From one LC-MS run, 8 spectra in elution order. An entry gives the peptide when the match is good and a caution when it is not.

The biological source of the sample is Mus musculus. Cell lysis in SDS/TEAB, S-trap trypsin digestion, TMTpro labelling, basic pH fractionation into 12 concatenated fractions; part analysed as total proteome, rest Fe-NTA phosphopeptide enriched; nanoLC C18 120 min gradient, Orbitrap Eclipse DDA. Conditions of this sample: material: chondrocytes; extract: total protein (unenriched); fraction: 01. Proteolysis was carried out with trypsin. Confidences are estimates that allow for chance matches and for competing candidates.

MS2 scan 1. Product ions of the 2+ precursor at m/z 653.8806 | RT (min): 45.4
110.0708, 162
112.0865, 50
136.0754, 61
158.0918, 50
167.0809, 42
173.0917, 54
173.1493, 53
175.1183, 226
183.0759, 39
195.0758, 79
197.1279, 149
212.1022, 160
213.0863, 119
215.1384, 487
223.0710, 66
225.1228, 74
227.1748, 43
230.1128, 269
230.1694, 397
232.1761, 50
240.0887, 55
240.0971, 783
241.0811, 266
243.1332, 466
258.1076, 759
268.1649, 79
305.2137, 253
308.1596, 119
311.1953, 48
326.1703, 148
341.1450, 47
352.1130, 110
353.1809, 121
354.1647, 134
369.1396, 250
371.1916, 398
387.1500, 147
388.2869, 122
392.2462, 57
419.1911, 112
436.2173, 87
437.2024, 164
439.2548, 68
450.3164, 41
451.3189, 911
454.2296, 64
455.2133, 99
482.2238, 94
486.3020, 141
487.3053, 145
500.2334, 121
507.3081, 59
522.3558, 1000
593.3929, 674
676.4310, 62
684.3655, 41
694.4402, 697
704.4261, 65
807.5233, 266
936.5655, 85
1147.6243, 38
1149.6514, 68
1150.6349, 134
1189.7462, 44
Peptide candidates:
- IEQELTAAK[+304.2071] | 99%
Chemical formula: C51[13C]7H100N12[15N]2O19; Explained intensity: 66%; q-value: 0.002; Protein match: Charged multivesicular body protein 4b (Chmp4b, Q9D8B3); Species: Mus musculus
Annotation: 522.3558 y2, 451.3189 y1, 240.0971 EQ-H2O internal, 258.1076 EQ internal, 694.4402 y4, 593.3929 y3, 215.1384 a2, 243.1332 b2, 371.1916 b3, 230.1128 EQ-CO internal, 807.5233 y5, 305.2137 cleaved tag, 369.1396 EQE-H2O internal, 387.1500 EQE internal, 354.1647 b3-NH3, 500.2334 b4, 353.1809 b3-H2O, 482.2238 b4-H2O, 936.5655 y6, 225.1228 b2-H2O, 676.4310 y4-H2O, 173.0917 TA internal

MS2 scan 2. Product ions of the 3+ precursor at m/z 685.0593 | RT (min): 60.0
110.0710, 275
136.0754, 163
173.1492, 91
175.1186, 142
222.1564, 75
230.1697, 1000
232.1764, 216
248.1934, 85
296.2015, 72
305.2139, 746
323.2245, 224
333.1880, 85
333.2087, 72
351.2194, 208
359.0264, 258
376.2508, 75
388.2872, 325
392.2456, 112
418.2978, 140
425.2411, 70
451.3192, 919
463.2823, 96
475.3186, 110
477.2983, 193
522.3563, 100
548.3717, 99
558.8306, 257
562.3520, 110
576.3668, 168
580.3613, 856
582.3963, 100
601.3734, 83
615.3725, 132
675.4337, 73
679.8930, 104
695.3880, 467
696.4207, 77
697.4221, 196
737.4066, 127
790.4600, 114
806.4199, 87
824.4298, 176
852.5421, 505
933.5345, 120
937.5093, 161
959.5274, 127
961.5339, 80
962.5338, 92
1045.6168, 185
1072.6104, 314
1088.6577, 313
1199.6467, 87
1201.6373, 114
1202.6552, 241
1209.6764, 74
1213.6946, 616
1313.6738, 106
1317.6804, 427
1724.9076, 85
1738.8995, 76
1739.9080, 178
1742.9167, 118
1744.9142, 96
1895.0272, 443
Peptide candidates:
- [+304.2071]-K[+304.2071]DTYLEN[+0.9840]EK[+304.2071] | 99%
Chemical formula: C73[13C]21H152N14[15N]6O29; Explained intensity: 37%; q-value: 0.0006; Protein match: Dolichyl-diphosphooligosaccharide--protein glycosyltransferase subunit 1 (Rpn1, Q91YQ5); Species: Mus musculus
Annotation: 451.3192 y1, 580.3613 y2, 305.2139 cleaved tag, 852.5421 b2, 695.3880 y3, 558.8306 b4++, 477.2983 b3++, 824.4298 y4, 136.0754 imm Y, 937.5093 y5, 615.3725 b5++, 737.4066 b7++, 562.3520 y2-H2O, 679.8930 b6++, 806.4199 y4-H2O

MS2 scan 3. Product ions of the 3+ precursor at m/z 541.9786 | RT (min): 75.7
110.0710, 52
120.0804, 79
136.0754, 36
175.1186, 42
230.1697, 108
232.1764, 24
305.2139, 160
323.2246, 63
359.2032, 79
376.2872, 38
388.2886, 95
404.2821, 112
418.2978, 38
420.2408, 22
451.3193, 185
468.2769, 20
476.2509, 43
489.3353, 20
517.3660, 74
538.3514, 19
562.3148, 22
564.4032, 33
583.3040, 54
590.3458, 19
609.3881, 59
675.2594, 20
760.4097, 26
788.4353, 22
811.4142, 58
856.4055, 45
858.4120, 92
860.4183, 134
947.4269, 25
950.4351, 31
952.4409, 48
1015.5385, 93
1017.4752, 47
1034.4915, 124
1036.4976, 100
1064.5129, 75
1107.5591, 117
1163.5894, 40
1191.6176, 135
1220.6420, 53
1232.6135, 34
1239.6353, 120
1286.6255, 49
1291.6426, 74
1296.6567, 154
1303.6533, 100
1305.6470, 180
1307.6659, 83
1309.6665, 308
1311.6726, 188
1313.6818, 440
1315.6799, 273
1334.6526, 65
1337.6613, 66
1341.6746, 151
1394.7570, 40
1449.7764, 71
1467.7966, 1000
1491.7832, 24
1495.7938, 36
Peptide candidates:
- [+304.2071]-VLPTYDASK[+304.2071], carrying a sodium ion in place of a proton (+21.982 Da) at an undetermined site | 40%
- other | 60%
Annotation: 451.3193 y1, 305.2139 cleaved tag, 1107.5591 y7, 404.2821 b1, 1015.5385 b6, 517.3660 b2, 609.3881 y3, 1220.6420 y8, 376.2872 a1, 136.0754 imm Y, 538.3514 y2

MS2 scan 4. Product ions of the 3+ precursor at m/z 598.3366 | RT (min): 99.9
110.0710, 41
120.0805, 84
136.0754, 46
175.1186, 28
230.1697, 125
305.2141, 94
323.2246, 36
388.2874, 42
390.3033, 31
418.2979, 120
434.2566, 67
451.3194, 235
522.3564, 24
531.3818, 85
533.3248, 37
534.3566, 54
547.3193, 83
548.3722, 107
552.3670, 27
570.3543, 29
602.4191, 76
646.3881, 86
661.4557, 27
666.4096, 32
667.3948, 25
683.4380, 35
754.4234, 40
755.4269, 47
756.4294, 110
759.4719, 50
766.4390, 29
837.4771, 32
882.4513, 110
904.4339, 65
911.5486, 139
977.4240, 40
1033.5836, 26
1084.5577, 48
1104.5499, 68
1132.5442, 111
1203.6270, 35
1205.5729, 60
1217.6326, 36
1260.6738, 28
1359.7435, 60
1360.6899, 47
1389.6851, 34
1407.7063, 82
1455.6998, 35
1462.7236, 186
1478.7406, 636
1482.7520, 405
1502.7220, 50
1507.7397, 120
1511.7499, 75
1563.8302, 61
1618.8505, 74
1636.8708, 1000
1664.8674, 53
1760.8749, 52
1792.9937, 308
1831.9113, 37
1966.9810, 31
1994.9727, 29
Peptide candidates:
- [+304.2071]-EVSFDVELPK[+304.2071] with a sodium ion in place of a proton (+21.982 Da) (unlocalised) | 90%
Protein match: Inter-alpha-trypsin inhibitor heavy chain H3 (Itih3, Q61704); Species: Mus musculus
Annotation: 1792.9937 precursor, 451.3194 y1, 911.5486 y5, 1132.5442 b7, 882.4513 b5, 548.3722 y2, 305.2141 cleaved tag, 120.0805 imm F, 1104.5499 a7, 434.2566 b1, 1359.7435 y9, 533.3248 b2, 1260.6738 y8, 661.4557 y3

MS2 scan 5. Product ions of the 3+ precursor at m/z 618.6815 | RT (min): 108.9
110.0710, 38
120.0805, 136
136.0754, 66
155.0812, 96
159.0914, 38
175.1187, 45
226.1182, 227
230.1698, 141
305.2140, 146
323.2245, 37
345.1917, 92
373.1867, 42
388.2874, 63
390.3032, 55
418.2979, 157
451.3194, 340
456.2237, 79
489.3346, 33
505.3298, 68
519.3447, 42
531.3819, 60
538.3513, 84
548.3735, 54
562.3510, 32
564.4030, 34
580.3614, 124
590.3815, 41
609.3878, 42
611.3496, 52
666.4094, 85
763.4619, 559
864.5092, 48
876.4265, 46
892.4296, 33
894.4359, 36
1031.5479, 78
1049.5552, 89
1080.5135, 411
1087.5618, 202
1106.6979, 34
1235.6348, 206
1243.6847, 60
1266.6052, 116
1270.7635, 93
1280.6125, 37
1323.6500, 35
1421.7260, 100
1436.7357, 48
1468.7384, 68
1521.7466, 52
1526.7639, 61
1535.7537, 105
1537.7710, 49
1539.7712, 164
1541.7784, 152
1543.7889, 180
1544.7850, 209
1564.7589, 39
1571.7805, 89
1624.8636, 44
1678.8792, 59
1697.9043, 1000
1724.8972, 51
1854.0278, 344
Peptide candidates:
- [+304.2071]-LLYEALVDC[+57.0215]K[+304.2071] with a sodium ion in place of a proton (+21.982 Da) (unlocalised) | 40%
- other | 60%
Annotation: 1854.0278 precursor, 451.3194 y1, 418.2979 b1, 305.2140 cleaved tag, 1031.5479 y6, 136.0754 imm Y, 531.3819 b2, 1243.6847 b8, 390.3032 a1, 611.3496 y2, 1436.7357 y9, 1323.6500 y8

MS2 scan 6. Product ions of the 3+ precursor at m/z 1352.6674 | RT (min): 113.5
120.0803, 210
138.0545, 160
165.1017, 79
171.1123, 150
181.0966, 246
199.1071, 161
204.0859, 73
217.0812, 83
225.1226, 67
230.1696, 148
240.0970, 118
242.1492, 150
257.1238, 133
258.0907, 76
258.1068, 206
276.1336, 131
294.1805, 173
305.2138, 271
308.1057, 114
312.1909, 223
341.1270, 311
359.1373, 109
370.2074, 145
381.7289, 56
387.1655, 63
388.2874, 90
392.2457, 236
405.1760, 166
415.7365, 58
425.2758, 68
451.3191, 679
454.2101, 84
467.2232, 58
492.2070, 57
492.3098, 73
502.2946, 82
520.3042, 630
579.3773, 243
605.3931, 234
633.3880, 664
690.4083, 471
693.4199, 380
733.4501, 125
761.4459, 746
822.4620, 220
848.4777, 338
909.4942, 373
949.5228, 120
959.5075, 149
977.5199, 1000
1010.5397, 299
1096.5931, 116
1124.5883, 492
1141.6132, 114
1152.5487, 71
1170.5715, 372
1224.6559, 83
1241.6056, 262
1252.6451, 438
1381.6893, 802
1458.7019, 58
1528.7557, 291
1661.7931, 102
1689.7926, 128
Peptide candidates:
- [+304.2071]-SQIGASEFQEFC[+57.0215]PTILQQLDSQAC[+57.0215]TSENQK[+304.2071] via the M+3 peak | 95%
Chemical formula: C160[13C]14H276N42[15N]4O60S2; Explained intensity: 91%; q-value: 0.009; Protein match: Metal cation symporter ZIP14 (Slc39a14, Q75N73); Species: Mus musculus
Annotation: 977.5199 b7, 1381.6893 b10, 761.4459 b5, 451.3191 y1, 633.3880 b3, 520.3042 b2, 1124.5883 b8, 690.4083 b4, 1252.6451 b9, 693.4199 y3, 909.4942 y5, 1170.5715 y7, 848.4777 b6, 341.1270 C[+57.0215]PT-H2O internal, 1010.5397 y6, 1528.7557 b11, 305.2138 cleaved tag, 1241.6056 y8, 181.0966 PT-H2O internal, 579.3773 y2, 392.2457 b1, 605.3931 a3, 312.1909 PTI internal, 822.4620 y4, 120.0803 imm F, 258.1068 QE internal, 294.1805 PTI-H2O internal, 405.1760 EFQ internal, 199.1071 PT internal, 242.1492 QI internal, 171.1123 IG internal, 959.5075 b7-H2O, 370.2074 LQQ internal, 257.1238 QQ internal, 276.1336 FQ internal, 733.4501 a5, 949.5228 a7, 240.0970 QE-H2O internal, 1096.5931 a8, 308.1057 FC[+57.0215] internal, 359.1373 C[+57.0215]PT internal, 1224.6559 a9, 217.0812 SE internal, 502.2946 b2-H2O, 258.0907 C[+57.0215]P internal, 492.3098 a2, 425.2758 PTIL internal, 387.1655 EFQ-H2O internal, 492.2070 SEFQ internal

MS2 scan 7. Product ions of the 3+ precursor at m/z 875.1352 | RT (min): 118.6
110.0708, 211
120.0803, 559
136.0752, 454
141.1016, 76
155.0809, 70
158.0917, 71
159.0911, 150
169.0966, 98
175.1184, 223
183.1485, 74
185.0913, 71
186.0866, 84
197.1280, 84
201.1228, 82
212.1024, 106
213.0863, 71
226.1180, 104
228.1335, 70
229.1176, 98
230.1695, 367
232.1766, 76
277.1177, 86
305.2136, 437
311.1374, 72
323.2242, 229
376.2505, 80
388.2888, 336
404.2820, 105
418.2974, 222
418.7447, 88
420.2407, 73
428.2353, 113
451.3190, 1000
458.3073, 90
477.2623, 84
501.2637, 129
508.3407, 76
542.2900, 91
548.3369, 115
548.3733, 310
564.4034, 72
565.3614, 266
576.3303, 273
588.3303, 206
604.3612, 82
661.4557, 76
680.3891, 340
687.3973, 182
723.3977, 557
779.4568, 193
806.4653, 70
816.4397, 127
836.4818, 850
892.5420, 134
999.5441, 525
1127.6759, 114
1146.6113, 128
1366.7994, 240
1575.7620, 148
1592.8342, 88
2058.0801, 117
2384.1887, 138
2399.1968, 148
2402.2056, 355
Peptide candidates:
- [+304.2071]-DGVFLYFEDNAGVIVN[+0.9840]NK[+304.2071] | 98%
Chemical formula: C108[13C]14H185N23[15N]4O36; Explained intensity: 53%; Protein match: Large ribosomal subunit protein uL14 (Rpl23, P62830); Species: Mus musculus
Annotation: 451.3190 y1, 836.4818 b5, 120.0803 imm F, 723.3977 b4, 999.5441 b6, 136.0752 imm Y, 305.2136 cleaved tag, 680.3891 y3, 576.3303 b3, 565.3614 y2, 779.4568 y4, 1575.7620 b11, 892.5420 y5, 1146.6113 b7, 548.3369 a3, 277.1177 FE internal, 186.0866 NA internal, 477.2623 b2, 420.2407 b1, 311.1374 YF internal, 158.0917 NA-CO internal, 228.1335 AGV internal

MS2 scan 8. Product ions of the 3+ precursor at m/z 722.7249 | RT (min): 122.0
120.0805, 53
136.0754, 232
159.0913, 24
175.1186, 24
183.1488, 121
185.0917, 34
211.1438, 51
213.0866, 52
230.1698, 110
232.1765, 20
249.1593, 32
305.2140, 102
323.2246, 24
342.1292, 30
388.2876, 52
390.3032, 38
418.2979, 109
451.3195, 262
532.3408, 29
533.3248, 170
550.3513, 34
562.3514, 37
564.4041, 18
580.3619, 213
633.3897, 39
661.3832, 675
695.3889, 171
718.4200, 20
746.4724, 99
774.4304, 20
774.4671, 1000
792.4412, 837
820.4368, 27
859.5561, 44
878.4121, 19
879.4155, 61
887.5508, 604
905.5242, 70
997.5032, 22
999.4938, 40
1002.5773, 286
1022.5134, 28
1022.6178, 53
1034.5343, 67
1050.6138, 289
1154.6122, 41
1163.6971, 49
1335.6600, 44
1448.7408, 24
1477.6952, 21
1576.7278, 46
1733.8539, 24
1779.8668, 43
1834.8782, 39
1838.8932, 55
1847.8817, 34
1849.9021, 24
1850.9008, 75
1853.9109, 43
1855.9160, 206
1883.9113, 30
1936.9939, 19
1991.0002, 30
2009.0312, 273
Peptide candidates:
- [+304.2071]-LNWLSVDFNNWK[+304.2071], carrying a sodium ion in place of a proton (+21.982 Da) at an undetermined site | 40%
- other | 60%
Annotation: 451.3195 y1, 418.2979 b1, 305.2140 cleaved tag, 120.0805 imm F, 1335.6600 y8, 1154.6122 b7, 390.3032 a1, 532.3408 b2, 159.0913 imm W, 1448.7408 y9, 718.4200 b3